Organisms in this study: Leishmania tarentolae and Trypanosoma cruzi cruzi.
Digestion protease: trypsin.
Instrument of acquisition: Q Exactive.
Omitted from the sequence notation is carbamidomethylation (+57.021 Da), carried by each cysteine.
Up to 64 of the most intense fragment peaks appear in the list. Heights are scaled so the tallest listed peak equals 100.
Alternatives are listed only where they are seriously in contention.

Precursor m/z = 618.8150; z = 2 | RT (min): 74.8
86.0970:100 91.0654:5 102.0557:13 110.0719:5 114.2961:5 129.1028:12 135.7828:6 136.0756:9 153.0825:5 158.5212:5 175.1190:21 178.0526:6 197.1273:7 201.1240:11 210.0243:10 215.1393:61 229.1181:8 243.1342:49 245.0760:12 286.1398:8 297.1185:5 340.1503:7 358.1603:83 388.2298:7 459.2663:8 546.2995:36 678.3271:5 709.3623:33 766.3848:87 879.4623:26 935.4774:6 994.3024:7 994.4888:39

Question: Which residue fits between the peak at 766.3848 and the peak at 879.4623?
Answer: With a residue mass of 113.0841, leucine or isoleucine (L/I) matches the gap of 113.0775.

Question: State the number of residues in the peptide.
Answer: 12 residues.

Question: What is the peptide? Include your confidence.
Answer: LEDLGYSAAAAR (confidence 0.99)

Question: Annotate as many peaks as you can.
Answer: 86.0970 -> imm(L/I); 102.0557 -> imm(E); 136.0756 -> imm(Y); 175.1190 -> y1; 201.1240 -> int(DL-CO); 215.1393 -> a2; 229.1181 -> int(DL); 243.1342 -> b2; 245.0760 -> int(ED); 286.1398 -> int(DLG); 340.1503 -> b3-H2O; 358.1603 -> b3; 388.2298 -> y4; 459.2663 -> y5; 546.2995 -> y6; 709.3623 -> y7; 766.3848 -> y8; 879.4623 -> y9; 994.4888 -> y10

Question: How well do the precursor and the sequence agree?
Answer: The m/z should be 618.8146 in theory, so the error is +0.7 ppm.